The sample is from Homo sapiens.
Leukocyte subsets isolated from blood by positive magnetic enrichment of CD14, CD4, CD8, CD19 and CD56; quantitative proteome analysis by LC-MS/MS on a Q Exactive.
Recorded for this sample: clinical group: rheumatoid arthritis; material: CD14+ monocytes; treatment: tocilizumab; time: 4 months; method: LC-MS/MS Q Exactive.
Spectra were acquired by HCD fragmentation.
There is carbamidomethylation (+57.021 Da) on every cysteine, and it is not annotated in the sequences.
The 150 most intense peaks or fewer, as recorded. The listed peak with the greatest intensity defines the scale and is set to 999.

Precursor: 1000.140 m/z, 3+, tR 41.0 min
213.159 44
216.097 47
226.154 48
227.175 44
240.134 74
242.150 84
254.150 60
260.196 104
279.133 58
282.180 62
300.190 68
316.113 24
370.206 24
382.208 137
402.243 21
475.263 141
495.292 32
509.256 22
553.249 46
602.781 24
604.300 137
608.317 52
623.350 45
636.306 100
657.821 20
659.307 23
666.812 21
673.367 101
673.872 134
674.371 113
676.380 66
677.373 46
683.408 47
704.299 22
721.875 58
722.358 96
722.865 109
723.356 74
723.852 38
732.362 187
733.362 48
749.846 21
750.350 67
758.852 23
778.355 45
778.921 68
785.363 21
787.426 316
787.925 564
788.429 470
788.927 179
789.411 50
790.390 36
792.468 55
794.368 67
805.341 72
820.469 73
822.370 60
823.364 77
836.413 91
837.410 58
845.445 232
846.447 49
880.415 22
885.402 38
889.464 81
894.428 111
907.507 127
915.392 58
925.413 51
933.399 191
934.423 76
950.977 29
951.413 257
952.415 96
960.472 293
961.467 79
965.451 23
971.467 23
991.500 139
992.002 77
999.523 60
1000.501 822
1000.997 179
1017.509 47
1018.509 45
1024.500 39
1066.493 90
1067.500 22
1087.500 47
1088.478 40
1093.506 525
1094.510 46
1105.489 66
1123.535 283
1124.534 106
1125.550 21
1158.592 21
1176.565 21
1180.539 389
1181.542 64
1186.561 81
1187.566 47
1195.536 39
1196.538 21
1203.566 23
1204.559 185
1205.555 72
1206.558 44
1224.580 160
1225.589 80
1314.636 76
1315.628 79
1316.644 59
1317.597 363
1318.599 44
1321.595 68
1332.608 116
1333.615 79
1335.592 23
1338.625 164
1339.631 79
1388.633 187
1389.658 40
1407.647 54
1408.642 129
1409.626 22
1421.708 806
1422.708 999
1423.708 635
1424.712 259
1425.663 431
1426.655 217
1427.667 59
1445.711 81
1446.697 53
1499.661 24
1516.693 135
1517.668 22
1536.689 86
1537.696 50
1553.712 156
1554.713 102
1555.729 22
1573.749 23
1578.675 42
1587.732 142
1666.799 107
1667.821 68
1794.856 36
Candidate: EGEPATHTQPGVQLQSNTYDLQESNVR
Est. probability: 0.99
Lower-ranked matches: none
Modifications: none
Elemental formula: C125H196N38O48
Calculated monoisotopic mass: 2997.4064 Da
Intensity explained: 32%
Organism: Homo sapiens
Observed mass: 2997.398 Da
Order not fixed by the main ion series: E1-E3, P4-T8, P10-G11, S24-R27
Matched peaks: internal PGV = 254.150 | b(3)+ = 316.113 | internal QLQ = 370.206 | internal QPGV = 382.208 | y(4)+ = 475.263 | internal PGVQL = 495.292 | b(11)++ = 553.249 | b(12)++ = 602.781 | y(5)+ = 604.300 | internal PGVQLQ = 623.350 | internal PATHTQ = 636.306 | b(13)++ = 666.812 | b(7)-H2O+ = 704.299 | y(6)+ = 732.362 | y(6)+ M+1 = 733.362 | b(8)-H2O+ = 805.341 | b(8)+ = 823.364 | y(7)+ = 845.445 | y(7)+ M+1 = 846.447 | b(9)-H2O+ = 933.399 | b(9)+ = 951.413 | b(9)+ M+1 = 952.415 | y(8)+ = 960.472 | y(8)+ M+1 = 961.467 | y(18)++ = 1024.500 | b(11)+ = 1105.489 | y(9)+ = 1123.535 | y(9)+ M+1 = 1124.534 | a(12)+ = 1176.565 | b(12)+ = 1204.559 | b(12)+ M+1 = 1205.555 | b(12)+ M+2 = 1206.558 | y(10)+ = 1224.580 | y(10)+ M+1 = 1225.589 | y(11)-NH3+ = 1321.595 | b(13)+ = 1332.608 | b(13)+ M+1 = 1333.615 | y(11)+ = 1338.625 | y(11)+ M+1 = 1339.631 | y(12)-H2O+ = 1407.647 | y(12)-NH3+ = 1408.642 | y(12)+ = 1425.663 | y(12)+ M+1 = 1426.655 | y(12)+ M+2 = 1427.667 | b(14)+ = 1445.711 | y(13)-NH3+ = 1536.689 | y(13)-NH3+ M+1 = 1537.696 | y(13)+ = 1553.712 | y(13)+ M+1 = 1554.713 | y(13)+ M+2 = 1555.729 | b(15)+ = 1573.749 | y(14)+ = 1666.799 | y(15)+ = 1794.856